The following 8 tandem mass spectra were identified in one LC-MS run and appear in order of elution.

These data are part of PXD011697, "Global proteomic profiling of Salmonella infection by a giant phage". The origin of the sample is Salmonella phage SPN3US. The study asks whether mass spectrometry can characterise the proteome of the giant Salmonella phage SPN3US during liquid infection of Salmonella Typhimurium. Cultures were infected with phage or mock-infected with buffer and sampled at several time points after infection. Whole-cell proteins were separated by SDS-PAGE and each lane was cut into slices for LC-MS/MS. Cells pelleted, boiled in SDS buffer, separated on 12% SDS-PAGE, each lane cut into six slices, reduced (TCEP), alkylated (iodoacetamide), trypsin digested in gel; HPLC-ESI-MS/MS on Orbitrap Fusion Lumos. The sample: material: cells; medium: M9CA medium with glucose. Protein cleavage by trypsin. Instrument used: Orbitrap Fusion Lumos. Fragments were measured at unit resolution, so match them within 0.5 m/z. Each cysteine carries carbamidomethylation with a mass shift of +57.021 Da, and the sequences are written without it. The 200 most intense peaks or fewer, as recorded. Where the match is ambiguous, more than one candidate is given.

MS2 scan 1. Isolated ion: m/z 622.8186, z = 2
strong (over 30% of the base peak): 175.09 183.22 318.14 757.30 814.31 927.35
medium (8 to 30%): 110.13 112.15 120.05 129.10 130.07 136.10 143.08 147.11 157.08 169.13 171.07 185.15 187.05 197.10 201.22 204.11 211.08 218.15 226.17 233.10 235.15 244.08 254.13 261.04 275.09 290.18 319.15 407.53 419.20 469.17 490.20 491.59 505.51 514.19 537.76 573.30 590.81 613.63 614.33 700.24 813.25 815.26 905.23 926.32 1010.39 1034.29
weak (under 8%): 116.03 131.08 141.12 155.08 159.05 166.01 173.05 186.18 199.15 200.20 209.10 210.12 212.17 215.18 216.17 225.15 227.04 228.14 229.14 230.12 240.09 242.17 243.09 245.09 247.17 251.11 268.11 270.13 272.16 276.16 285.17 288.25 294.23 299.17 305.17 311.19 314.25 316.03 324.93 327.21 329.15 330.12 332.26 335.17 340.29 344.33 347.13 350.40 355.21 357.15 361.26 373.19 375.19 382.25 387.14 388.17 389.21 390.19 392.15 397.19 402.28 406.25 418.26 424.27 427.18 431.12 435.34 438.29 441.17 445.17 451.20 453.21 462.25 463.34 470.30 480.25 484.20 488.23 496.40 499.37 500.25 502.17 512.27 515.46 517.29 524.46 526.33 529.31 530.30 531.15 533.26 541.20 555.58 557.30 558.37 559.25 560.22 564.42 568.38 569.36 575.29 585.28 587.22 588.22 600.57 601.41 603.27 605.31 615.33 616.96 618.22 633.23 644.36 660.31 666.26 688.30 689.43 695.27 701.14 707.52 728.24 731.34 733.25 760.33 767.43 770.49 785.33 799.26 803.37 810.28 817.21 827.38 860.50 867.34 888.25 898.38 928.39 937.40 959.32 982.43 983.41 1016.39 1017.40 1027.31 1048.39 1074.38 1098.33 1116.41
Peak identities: y1 +R at 175.09, y3 +ED at 419.20, y4 +A at 490.20, y5 +L at 603.27, y6 +P at 700.24, y7 +G at 757.30, y8 +G at 814.31, y9 +L at 927.35, y10++ +M[Oxidation] at 537.76, b2 +AV at 171.07, b3 +M[Oxidation] at 318.14, b4 +L at 431.12, b5 +G at 488.23, y1-H2O at 157.08, b10-H2O at 937.40, a2 at 143.08, y2 or a3 at 290.18, precursor-H2O++ at 613.63, y6 iso1 at 701.14, y8 iso1 at 815.26, y9 iso1 at 928.39
Top hit: AVM[Oxidation]LGGPLAEDR
Estimated confidence: almost certain, 99%
Chemical formula: C52H89N15O18S
Precursor error: -0.3 ppm
Order taken from the database: A1-V2, E10-D11

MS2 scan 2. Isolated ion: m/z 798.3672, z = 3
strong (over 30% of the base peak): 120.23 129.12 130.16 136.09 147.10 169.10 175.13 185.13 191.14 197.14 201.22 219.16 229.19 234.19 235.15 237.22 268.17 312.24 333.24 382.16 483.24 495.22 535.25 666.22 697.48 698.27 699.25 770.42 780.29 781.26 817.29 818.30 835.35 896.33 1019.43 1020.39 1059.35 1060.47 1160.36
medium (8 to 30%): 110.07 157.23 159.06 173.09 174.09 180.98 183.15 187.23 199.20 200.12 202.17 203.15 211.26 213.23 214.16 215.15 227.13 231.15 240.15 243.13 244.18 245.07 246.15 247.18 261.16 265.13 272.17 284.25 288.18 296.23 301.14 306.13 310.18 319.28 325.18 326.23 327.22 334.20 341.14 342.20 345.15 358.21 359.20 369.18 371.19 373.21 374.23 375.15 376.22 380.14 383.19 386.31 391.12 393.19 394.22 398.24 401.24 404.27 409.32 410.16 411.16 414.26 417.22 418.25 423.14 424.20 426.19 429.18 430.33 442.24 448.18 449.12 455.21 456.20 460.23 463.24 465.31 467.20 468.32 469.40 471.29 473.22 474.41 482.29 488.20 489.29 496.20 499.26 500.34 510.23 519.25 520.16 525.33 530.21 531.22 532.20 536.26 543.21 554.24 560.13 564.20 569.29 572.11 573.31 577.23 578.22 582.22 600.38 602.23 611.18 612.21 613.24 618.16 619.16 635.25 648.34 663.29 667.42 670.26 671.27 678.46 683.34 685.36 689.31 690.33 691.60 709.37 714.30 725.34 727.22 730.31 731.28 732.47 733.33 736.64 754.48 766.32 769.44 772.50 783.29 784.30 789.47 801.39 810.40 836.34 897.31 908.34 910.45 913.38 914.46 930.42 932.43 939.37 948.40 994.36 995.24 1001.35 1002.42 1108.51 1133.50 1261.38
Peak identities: y1 +K at 147.10, y2 +S at 234.19, y3 +V at 333.24, y4 +D at 448.18, y5 +S at 535.25, y5++ at 268.17, y6 +M at 666.22, y7 +D at 781.26, y8 +D at 896.33, y9 +Y at 1059.35, y10 +T at 1160.36, y14++ at 780.29, y16++ +QE at 908.34, b2 +AF at 219.16, b3 +S at 306.13, b6 +GSQ at 578.22, b8 +QE at 835.35, b9 +L at 948.40, b10 +A at 1019.43, b4-H2O at 345.15, b8-H2O at 817.29, a2 at 191.14, immonium F at 120.23, immonium Y at 136.09, b8 iso1 at 836.34, y8 iso1 at 897.31, b10 iso1 at 1020.39, y9 iso1 at 1060.47
Top hit: AFSGSQQELALTTYDDMSDVSK
Estimated confidence: almost certain, 99%
Chemical formula: C101H157N25O40S
Precursor error: +2.4 ppm
Species: Salmonella phage
Order taken from the database: A1-F2, G4-Q6, Q7-E8, L11-T12

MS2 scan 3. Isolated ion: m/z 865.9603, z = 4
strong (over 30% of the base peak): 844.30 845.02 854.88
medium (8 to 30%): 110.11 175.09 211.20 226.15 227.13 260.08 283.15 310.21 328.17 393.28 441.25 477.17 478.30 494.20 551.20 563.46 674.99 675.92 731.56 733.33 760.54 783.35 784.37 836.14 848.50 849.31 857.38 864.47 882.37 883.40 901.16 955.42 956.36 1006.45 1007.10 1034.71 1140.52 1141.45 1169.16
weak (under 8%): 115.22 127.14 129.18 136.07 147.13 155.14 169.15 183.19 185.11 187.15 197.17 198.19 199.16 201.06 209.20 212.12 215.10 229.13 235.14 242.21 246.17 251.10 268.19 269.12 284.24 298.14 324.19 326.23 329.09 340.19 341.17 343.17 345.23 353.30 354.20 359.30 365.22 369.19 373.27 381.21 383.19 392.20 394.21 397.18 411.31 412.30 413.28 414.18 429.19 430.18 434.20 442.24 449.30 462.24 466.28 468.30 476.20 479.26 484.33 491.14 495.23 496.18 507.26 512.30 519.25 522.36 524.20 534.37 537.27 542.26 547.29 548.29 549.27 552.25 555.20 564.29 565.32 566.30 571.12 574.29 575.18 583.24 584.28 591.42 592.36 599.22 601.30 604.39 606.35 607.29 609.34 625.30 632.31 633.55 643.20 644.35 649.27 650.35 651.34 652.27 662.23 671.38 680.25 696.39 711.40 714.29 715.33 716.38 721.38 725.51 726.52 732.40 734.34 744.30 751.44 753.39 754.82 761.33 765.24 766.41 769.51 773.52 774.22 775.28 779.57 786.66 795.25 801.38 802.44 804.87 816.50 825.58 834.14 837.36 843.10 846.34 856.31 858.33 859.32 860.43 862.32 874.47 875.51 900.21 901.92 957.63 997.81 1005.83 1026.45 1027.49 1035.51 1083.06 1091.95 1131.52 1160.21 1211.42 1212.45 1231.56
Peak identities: y1 +R at 175.09, y2 +A at 246.17, y3 +I at 359.30, y4 +Y at 522.36, y5 +Q at 650.35, y6 +A at 721.38, y8 +PH at 955.42, y10 +NA at 1140.52, y12++ +HA at 674.99, y13++ +I at 731.56, y15++ +PE at 844.30, y16++ +I at 901.16, y18++ +PL at 1006.45, y19++ +G at 1034.71, y21+++ +PN at 760.54, y24+++ +PQG at 854.88, b3 +MPV at 328.17, b4 +I at 441.25, b5 +T at 542.26, b7 +TA at 714.29, b8 +S at 801.38, b2-H2O at 211.20, b3-H2O at 310.21, b8-H2O at 783.35, b9-H2O at 882.37, immonium H at 110.11, immonium Y at 136.07, b8-H2O iso1 at 784.37, b9-H2O iso1 at 883.40, y8 iso1 at 956.36, y10 iso1 at 1141.45
Top hit: MPVITTASVPQGPNGPLIPEIHANAPHAQYIAR
Estimated confidence: almost certain, 99%
Chemical formula: C155H246N44O44S
Precursor error: +1.0 ppm
Order taken from the database: M1-V3, T6-A7, P10-G12, P13-N14, P16-L17, P19-E20, H22-A23, N24-A25, P26-H27

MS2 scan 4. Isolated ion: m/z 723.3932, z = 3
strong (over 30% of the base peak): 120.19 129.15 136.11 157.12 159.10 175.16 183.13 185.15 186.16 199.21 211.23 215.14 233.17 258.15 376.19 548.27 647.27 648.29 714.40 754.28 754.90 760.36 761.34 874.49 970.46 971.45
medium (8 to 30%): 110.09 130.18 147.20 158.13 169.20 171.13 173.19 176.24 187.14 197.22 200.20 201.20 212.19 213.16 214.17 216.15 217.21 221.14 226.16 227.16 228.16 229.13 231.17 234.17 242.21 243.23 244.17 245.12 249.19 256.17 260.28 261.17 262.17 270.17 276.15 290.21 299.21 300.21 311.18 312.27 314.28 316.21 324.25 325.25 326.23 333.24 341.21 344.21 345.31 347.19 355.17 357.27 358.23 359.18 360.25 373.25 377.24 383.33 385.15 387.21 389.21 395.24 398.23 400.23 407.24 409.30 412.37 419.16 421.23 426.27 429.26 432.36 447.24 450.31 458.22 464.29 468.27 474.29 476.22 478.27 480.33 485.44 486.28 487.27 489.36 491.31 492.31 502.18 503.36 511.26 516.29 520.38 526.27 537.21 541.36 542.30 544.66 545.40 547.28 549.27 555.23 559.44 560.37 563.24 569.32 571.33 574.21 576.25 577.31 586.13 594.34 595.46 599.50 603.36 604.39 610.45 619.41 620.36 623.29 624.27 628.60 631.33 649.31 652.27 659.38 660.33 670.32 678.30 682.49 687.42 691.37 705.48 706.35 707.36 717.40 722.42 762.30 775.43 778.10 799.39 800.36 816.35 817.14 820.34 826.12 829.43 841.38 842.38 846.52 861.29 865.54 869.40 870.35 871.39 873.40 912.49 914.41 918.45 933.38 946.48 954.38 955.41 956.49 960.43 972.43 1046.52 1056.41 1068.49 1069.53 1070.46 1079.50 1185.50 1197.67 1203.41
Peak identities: y1 +K at 147.20, y3 +VS at 333.24, y4 +V at 432.36, y5 +G at 489.36, y6 +A at 560.37, y7 +A at 631.33, y8 +E at 760.36, y11++ +LGT at 516.29, y18++ at 826.12, y19++ +P at 874.49, b3 +SGL at 258.15, b4 +Y at 421.23, b8 at 799.39, b9 +L at 912.49, y1-H2O at 129.15, y10 or b20++ at 918.45, immonium Y at 136.11
Top hit: SGLYPPPSLPAGLGTEAAGVVSK
Estimated confidence: almost certain, 99%
Chemical formula: C98H158N24O31
Precursor error: +2.4 ppm
Order taken from the database: S1-L3, P6-S8, P10-G12, L13-T15, V21-S22

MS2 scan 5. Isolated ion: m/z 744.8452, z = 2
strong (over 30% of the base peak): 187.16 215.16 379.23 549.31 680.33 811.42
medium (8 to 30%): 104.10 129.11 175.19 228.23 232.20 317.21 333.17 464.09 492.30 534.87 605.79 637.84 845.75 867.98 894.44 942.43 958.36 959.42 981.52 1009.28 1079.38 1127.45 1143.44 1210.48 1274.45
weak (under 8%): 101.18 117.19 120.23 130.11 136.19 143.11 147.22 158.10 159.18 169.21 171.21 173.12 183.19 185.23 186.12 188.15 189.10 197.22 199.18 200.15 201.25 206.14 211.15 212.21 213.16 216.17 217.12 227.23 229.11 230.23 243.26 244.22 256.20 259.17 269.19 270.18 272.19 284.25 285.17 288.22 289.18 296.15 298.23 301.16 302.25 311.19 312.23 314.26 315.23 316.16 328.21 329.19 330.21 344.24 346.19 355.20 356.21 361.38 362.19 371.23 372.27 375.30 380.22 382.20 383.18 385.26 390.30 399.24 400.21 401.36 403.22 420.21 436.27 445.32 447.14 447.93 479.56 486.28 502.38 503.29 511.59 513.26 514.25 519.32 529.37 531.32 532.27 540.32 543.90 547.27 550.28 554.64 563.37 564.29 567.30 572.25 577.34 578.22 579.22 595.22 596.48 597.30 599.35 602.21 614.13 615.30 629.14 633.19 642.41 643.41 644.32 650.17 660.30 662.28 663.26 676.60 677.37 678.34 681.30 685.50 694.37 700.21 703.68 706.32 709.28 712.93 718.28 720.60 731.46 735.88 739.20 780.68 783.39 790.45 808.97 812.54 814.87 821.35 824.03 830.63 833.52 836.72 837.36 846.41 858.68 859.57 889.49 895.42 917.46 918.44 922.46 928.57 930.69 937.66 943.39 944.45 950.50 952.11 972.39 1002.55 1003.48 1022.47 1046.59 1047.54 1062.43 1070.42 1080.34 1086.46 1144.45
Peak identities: y1 +R at 175.19, y2 +G at 232.20, y3 +F at 379.23, y4 +I at 492.30, y5 +G at 549.31, y6 +M at 680.33, y7 +M at 811.42, y8 +M[Oxidation] at 958.36, y9 +Q at 1086.46, y10 +G at 1143.44, y11 +M at 1274.45, y11++ at 637.84, b2 +TL at 215.16, b3 +M at 346.19, b4 +G at 403.22, b3-H2O at 328.21, b5-H2O at 513.26, b5-NH3 at 514.25, b6-H2O at 660.30, a2 at 187.16, immonium M at 104.10, y3 iso1 at 380.22, y5 iso1 at 550.28, y6 iso1 at 681.30, y7 iso1 at 812.54, y8 iso1 at 959.42, y10 iso1 at 1144.45
Top hit: TLMGQM[Oxidation]MMGIFGR
Estimated confidence: almost certain, 99%
Chemical formula: C62H105N17O17S4
Precursor error: +0.1 ppm
Species: Salmonella phage
Order taken from the database: T1-L2

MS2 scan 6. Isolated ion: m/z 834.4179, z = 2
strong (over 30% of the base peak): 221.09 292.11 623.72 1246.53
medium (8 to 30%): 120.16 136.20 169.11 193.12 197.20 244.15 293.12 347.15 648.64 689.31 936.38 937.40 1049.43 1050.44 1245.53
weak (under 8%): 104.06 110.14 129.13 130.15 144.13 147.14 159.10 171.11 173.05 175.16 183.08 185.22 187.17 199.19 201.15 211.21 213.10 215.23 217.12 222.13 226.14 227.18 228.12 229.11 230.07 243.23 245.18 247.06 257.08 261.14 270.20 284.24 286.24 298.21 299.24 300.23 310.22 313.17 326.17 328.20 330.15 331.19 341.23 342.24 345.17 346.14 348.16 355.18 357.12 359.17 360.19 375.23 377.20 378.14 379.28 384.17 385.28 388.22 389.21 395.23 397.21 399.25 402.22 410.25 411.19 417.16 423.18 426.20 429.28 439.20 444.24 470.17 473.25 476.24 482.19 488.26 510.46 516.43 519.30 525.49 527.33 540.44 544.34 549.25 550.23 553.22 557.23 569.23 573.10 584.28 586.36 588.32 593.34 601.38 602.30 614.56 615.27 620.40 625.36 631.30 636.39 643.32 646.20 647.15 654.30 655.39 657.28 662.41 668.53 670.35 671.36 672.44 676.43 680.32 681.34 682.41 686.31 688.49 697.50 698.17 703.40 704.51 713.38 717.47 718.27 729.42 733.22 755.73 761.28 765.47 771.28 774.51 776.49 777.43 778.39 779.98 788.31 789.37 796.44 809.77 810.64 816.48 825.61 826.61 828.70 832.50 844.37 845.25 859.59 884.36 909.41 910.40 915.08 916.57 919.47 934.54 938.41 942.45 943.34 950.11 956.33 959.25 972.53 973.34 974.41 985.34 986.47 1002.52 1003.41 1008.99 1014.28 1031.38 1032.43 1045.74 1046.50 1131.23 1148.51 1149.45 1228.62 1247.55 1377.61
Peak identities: y1 +K at 147.14, y2 +P at 244.15, y3 +T at 345.17, y4 +G at 402.22, y5 +F at 549.25, y6 +L at 662.41, y8 +CN at 936.38, y9 +L at 1049.43, y11 +PV at 1245.53, y11++ at 623.72, y12++ +M at 689.31, b2 +GY at 221.09, b3 +A at 292.11, b4 +M at 423.18, a2 at 193.12, immonium M at 104.06, immonium F at 120.16, immonium Y at 136.20
Top hit: GYAMPVLCNLFGTPK
Estimated confidence: almost certain, 99%
Chemical formula: C76H118N18O20S2
Precursor error: +0.1 ppm
Order taken from the database: G1-Y2, P5-V6, C8-N9

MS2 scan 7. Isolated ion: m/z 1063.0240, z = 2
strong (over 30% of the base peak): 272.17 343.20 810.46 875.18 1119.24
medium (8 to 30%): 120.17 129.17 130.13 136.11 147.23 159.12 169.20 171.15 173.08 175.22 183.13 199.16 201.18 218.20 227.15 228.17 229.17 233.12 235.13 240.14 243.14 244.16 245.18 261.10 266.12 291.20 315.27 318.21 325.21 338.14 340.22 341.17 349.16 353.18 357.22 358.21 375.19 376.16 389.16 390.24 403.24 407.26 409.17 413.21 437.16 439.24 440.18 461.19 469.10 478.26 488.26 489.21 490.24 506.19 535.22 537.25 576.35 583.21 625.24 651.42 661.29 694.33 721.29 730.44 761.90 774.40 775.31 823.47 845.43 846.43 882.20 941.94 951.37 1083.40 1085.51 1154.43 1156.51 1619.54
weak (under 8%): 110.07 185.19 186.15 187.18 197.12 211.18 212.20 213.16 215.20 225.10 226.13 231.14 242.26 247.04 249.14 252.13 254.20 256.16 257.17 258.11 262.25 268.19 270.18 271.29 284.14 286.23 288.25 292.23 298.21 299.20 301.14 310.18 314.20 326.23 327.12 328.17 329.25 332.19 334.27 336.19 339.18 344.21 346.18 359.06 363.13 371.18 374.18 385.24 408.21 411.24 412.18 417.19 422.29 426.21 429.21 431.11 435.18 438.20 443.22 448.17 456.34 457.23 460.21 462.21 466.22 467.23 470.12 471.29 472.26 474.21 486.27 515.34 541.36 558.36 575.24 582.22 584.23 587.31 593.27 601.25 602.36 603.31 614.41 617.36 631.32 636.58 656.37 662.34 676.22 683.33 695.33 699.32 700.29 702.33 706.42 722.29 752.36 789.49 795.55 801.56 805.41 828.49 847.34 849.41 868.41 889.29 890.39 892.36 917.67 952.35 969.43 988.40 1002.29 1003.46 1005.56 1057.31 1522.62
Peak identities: y1 +K at 147.23, y2 +A at 218.20, y3 +M at 349.16, y4 +W at 535.22, y6 +GE at 721.29, y7 +F at 868.41, y8 +T at 969.43, y9 +N at 1083.40, y10 +A at 1154.43, y14++ at 761.90, y15++ +P at 810.46, b2 +TA at 173.08, b3 +V at 272.17, b4 +A at 343.20, b5 +Y at 506.19, b6 +P at 603.31, b12 at 1156.51, y1-H2O at 129.17, y2-NH3 at 201.18, y3-NH3 at 332.19, y8-H2O at 951.37, b3-H2O at 254.20, b4-H2O at 325.21, b5-H2O at 488.26, a3 at 244.16, a4 at 315.27, a5 at 478.26, a6 at 575.24, immonium F at 120.17, immonium Y at 136.11, immonium W at 159.12, y6 iso1 at 722.29
Top hit: TAVAYPPASLANTFGEWMAK
Estimated confidence: almost certain, 99%
Chemical formula: C98H145N23O28S
Precursor error: -0.7 ppm
Order taken from the database: T1-A2, P7-L10, G15-E16

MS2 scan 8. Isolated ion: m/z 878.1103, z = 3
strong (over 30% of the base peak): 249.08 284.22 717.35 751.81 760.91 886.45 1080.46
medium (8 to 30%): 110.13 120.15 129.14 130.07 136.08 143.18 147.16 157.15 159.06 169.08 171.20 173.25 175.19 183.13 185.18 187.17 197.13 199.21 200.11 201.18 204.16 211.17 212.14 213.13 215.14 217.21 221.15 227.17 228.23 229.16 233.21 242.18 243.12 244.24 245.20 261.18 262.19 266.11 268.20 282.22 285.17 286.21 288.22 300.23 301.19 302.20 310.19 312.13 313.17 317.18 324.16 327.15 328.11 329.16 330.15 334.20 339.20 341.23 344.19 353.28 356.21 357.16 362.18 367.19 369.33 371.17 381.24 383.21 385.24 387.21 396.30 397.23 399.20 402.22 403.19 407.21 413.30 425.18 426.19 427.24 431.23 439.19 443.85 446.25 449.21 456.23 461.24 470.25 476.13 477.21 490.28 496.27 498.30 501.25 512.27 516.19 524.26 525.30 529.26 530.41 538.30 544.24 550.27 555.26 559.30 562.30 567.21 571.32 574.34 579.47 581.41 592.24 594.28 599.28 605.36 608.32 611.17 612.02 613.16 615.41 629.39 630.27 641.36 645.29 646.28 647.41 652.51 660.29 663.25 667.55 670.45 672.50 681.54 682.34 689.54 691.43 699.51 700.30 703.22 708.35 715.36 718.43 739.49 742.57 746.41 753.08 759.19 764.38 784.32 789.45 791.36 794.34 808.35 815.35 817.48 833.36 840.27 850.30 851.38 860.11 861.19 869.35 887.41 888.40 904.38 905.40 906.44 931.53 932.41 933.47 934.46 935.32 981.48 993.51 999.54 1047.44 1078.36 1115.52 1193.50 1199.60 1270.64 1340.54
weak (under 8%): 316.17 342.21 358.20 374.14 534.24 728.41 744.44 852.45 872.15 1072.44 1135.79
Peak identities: y1 +R at 175.19, y4 +LTT at 490.28, y5 +D at 605.36, y6 +L at 718.43, y7 +A at 789.45, y8 +P at 886.45, y9 +L at 999.54, y11 +SL at 1199.60, y12 +A at 1270.64, b2 +[Gln->pyro-Glu]-QH at 249.08, b3 +I at 362.18, b4 +D at 477.21, b5 +D at 592.24, b6 +A at 663.25, b7 +T at 764.38, b12++ at 717.35, b13++ +S at 760.91, b14++ +L at 817.48, b19++ at 1072.44, b3-H2O at 344.19, b6-H2O at 645.29, b8-H2O at 932.41, a3 at 334.20, b13-H2O++ or y20-H2O+++ at 751.81, precursor-H2O+++ at 872.15, immonium H at 110.13, immonium F at 120.15, immonium W at 159.06, y8 iso1 at 887.41
Top hit: [Gln->pyro-Glu]-QHIDDATWQHFASLLPALDLTTR
Estimated confidence: almost certain, 99%
Chemical formula: C119H178N32O36
Precursor error: +0.3 ppm
Order taken from the database: Q1-H2, W8-F11, L20-T22